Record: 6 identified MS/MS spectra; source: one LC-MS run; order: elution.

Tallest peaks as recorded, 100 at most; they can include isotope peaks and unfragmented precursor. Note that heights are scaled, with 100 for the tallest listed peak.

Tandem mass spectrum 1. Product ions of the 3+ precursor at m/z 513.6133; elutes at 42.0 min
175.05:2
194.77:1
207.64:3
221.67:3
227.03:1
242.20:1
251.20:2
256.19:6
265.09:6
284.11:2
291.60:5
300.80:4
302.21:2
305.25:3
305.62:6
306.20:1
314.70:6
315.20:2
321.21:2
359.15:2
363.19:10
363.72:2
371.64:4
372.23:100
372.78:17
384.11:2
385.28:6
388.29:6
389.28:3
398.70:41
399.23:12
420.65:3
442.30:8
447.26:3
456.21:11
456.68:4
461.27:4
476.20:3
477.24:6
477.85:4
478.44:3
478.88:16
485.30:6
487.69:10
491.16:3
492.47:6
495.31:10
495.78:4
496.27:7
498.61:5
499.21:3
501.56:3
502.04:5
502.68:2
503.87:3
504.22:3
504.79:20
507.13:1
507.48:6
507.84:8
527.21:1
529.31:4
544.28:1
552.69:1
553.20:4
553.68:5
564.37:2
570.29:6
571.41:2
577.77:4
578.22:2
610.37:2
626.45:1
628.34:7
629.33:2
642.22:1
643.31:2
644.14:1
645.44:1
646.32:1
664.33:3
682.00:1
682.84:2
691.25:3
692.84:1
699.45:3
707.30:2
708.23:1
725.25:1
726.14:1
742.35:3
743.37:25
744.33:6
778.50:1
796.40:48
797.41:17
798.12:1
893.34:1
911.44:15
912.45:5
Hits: {"(+304.21)-HSVDPEGQPLR": 0.99}
Fragment assignments: b4-H2O++ at 363.19; b4++ at 372.23; y3 at 385.28; y7++ at 398.70; b1 at 442.30; y8++ at 456.21; b6++ at 485.30; y4-H2O at 495.31; b7-H2O++ at 504.79; parent-H2O+++ at 507.84; b2 at 529.31; y5 at 570.29; y5 13C at 571.41; b8++ at 577.77; b3 at 628.34; b3 13C at 629.33; y6 at 699.45; b4 at 743.37; b4 13C at 744.33; y7 at 796.40; y7 13C at 797.41; y8 at 911.44; y8 13C at 912.45

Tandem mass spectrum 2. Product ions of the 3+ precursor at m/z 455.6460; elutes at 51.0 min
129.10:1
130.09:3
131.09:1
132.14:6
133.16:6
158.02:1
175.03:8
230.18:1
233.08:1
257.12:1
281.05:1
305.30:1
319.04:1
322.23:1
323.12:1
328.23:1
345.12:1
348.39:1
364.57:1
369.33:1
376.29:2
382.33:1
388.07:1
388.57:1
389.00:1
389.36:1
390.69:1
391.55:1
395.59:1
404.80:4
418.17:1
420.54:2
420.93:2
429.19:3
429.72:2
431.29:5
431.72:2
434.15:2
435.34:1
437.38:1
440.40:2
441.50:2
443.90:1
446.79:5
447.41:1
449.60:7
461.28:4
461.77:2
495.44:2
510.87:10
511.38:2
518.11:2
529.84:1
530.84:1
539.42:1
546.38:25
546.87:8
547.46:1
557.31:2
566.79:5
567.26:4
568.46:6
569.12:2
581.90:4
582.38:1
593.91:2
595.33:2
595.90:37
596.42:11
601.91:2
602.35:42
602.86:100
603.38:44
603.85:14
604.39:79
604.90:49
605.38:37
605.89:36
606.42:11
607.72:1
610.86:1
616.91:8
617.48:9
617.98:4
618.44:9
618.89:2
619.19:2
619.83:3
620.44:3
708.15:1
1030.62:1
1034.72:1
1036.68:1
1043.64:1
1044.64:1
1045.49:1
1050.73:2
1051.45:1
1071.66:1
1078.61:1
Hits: {"(+304.21)-AK(+304.21)IVAVR": 0.90}
Fragment assignments: y1 at 175.03; b2++ at 404.80; b3++ at 461.28; b4++ at 510.87; b5++ at 546.38; b6++ at 595.90

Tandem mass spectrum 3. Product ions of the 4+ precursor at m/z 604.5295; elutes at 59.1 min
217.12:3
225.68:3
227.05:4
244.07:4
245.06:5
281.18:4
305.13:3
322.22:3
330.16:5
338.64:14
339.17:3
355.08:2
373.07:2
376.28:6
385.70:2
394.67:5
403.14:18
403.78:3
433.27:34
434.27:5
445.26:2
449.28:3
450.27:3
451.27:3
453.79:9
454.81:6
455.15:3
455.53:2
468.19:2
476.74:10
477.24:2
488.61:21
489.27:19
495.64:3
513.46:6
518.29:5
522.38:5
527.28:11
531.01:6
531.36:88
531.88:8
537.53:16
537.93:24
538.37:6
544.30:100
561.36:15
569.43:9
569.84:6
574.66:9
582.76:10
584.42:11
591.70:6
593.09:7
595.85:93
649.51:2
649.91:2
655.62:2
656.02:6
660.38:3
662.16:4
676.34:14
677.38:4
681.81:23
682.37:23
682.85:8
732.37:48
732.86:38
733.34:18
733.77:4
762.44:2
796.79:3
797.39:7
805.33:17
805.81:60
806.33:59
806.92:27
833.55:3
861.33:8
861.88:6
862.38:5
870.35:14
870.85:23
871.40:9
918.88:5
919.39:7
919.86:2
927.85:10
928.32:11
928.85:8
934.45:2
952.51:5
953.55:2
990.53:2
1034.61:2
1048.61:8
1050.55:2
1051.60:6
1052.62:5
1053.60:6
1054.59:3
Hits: {"(+304.21)-QQDEFTC(+57.02)M(+15.99)SC(+57.02)FLVHHR": 0.98}
Fragment assignments: b3++ at 338.64; b1 at 433.27; b1 13C at 434.27; y3 at 449.28; b5++ at 476.74; y11+++ at 488.61; b6++ at 527.28; y12+++ at 537.93; b2-NH3 at 544.30; b2 at 561.36; b3 at 676.34; b3 13C at 677.38; y10++ at 681.81; y11++ at 732.37; b4 at 805.33; y12++ at 805.81; y13-H2O++ at 861.33; y13++ at 870.85; y14++ at 928.32; b5 at 952.51; b5 13C at 953.55; b6 at 1053.60; b6 13C at 1054.59

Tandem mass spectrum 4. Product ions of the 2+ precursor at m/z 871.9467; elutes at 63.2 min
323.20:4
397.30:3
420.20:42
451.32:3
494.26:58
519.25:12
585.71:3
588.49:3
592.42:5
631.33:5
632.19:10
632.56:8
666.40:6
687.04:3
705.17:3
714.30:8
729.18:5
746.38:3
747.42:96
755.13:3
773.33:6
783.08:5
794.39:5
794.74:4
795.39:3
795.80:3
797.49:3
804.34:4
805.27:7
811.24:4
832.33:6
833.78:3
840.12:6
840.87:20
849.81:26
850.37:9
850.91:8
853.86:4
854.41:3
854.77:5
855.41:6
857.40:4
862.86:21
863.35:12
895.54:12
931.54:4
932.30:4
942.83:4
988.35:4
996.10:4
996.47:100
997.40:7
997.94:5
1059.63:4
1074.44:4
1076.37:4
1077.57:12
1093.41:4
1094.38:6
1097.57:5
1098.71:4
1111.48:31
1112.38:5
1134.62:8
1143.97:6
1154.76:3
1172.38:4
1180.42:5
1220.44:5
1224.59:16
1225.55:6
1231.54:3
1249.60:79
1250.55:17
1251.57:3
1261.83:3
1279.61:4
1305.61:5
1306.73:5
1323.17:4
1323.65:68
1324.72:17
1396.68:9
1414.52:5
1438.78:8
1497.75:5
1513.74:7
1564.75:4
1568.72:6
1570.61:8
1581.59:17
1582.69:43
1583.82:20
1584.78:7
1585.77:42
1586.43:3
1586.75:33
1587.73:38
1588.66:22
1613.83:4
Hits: {"(+304.21)-DVLDTTQGDFTAR": 0.99}
Fragment assignments: b1 at 420.20; y4 at 494.26; b2 at 519.25; b3 at 632.19; y6 at 666.40; b4 at 747.42; y7 at 794.39; parent-H2O++ at 862.86; y8 at 895.54; b6-H2O at 931.54; y9 at 996.47; y9 13C at 997.40; b7-H2O at 1059.63; b7 at 1077.57; y10-H2O at 1093.41; y10 at 1111.48; y10 13C at 1112.38; b8 at 1134.62; y11 at 1224.59; y11 13C at 1225.55; b9-H2O at 1231.54; b9 at 1249.60; b9 13C at 1250.55; y12-H2O at 1305.61; y12-H2O 13C at 1306.73; y12 at 1323.65; y12 13C at 1324.72; b10 at 1396.68; b11 at 1497.75; b12 at 1568.72

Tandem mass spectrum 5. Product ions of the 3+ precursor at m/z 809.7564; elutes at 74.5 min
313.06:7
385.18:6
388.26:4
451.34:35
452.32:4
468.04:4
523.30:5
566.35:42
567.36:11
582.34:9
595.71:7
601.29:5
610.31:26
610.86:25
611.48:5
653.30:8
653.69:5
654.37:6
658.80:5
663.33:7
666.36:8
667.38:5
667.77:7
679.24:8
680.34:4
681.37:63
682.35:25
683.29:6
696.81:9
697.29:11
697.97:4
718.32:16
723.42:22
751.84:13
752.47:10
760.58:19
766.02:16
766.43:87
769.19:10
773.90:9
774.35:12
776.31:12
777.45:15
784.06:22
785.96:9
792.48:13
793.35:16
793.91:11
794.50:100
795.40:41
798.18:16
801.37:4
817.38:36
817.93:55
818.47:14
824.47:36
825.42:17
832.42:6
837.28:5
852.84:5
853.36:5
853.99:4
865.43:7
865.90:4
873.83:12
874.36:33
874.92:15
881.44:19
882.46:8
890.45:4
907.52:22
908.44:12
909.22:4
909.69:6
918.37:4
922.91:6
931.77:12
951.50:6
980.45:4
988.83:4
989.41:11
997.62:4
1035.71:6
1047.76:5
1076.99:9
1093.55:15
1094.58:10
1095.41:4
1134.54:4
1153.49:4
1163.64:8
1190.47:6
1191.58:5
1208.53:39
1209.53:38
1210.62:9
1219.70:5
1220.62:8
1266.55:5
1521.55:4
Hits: {"(+304.21)-TGM(+15.99)LTGPDDPSQILDDK(+304.21)": 0.99}
Fragment assignments: y1 at 451.34; y1 13C at 452.32; y2 at 566.35; y2 13C at 567.36; a3 at 582.34; b3 or y8++ at 610.31; b10++ at 653.30; y3-H2O at 663.33; y9++ at 667.77; y3 at 681.37; y3 13C at 682.35; b11++ at 697.29; b4 at 723.42; b12-H2O++ at 751.84; y11++ at 774.35; y4-NH3 at 777.45; y4 at 794.50; y4 13C at 795.40; b13++ at 817.38; b5 at 824.47; b5 13C at 825.42; y13++ at 852.84; b14++ at 874.36; b6 at 881.44; b6 13C at 882.46; y5 at 907.52; y5 13C at 908.44; b15++ at 931.77; b16++ at 989.41; y6 at 1035.71; b8 at 1093.55; b8 13C at 1094.58; b9 at 1208.53; b9 13C at 1209.53; y8 at 1219.70

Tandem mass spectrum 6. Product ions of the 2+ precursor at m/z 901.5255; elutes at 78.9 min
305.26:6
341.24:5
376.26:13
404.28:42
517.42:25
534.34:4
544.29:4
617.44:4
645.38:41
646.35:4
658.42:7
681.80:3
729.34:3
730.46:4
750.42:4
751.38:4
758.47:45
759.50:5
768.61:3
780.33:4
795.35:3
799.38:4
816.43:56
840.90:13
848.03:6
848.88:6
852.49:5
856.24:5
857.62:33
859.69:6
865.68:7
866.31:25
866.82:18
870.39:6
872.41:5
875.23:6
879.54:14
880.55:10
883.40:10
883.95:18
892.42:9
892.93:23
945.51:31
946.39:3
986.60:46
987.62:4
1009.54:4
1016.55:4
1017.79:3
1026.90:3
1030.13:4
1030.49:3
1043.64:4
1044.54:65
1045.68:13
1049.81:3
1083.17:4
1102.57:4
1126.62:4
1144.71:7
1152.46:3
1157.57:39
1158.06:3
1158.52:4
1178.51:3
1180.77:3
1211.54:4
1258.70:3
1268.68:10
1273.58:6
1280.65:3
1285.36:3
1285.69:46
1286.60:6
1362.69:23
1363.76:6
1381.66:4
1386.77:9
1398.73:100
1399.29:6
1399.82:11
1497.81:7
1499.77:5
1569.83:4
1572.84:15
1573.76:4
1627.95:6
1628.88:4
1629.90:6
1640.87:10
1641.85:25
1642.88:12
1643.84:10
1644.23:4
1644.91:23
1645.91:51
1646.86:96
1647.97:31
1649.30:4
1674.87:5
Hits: {"(+304.21)-VLQIVEGTNQIQR": 0.99}
Fragment assignments: a1 at 376.26; b1 at 404.28; b2 at 517.42; y4 at 544.29; a3 at 617.44; b3 at 645.38; b3 13C at 646.35; y5 at 658.42; a4 at 730.46; b4 at 758.47; y7-NH3 at 799.38; y7 at 816.43; b5 at 857.62; parent-H2O++ at 892.42; y8 at 945.51; y8 13C at 946.39; b6 at 986.60; b6 13C at 987.62; b7 at 1043.64; y9 at 1044.54; y9 13C at 1045.68; b8-H2O at 1126.62; b8 at 1144.71; y10 at 1157.57; b9 at 1258.70; y11-NH3 at 1268.68; y11 at 1285.69; y11 13C at 1286.60; y12-NH3 at 1381.66; b10 at 1386.77; y12 at 1398.73; b11 at 1499.77; b12 at 1627.95; b12 13C at 1628.88

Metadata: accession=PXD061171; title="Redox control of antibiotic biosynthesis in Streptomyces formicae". Sample origin: Streptomyces formicae. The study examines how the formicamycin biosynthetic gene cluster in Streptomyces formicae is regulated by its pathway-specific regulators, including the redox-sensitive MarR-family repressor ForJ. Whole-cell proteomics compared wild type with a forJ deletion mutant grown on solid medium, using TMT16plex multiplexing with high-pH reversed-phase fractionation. Proteolytic enzyme: trypsin. The instrument in this experiment was Orbitrap Eclipse; ions were fragmented by CID. Low-resolution MS/MS; allow 0.5 m/z on fragment masses.